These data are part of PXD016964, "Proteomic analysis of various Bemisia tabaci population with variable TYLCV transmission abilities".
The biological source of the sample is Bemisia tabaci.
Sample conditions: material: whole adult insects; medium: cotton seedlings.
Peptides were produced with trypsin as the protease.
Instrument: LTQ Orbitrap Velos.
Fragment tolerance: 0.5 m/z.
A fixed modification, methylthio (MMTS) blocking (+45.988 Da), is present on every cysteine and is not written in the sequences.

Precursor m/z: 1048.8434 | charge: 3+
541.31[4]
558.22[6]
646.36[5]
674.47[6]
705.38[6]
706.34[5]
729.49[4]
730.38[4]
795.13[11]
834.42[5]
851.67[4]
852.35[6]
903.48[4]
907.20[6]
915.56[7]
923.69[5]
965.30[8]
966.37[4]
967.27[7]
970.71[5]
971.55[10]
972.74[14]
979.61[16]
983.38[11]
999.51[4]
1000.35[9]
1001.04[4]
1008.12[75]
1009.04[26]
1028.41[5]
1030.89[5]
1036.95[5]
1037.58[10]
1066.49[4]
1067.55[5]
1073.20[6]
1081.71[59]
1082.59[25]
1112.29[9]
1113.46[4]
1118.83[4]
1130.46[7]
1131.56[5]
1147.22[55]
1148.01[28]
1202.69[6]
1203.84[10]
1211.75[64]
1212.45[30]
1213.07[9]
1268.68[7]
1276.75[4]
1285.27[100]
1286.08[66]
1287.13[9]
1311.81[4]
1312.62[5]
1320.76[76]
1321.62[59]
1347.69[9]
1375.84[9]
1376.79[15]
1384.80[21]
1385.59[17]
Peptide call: AGTFQAFEMFGQQLLQSGHYASVEIQEK
Probability: 0.99
Chemical formula: C141H210N36O44S
Matched intensity: 58%
Backbone bonds with an ion: 16 of 27
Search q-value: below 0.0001
Interpreted peaks:
558.22  b6-H2O
646.36  y5
674.47  y12²⁺
705.38  b7-H2O
795.13  y14²⁺
834.42  b8-H2O
852.35  b8
903.48  y8
915.56  y16²⁺
971.55  b18²⁺
972.74  y25³⁺
979.61  y17²⁺
983.38  b9
1008.12  y18²⁺
1066.49  y9
1081.71  y19²⁺
1130.46  b10
1131.56  b10 isotope
1147.22  y20²⁺
1203.84  y10
1211.75  y21²⁺
1285.27  y22²⁺
1320.76  y23²⁺
1347.69  y12
1375.84  y24-H2O²⁺
1384.80  y24²⁺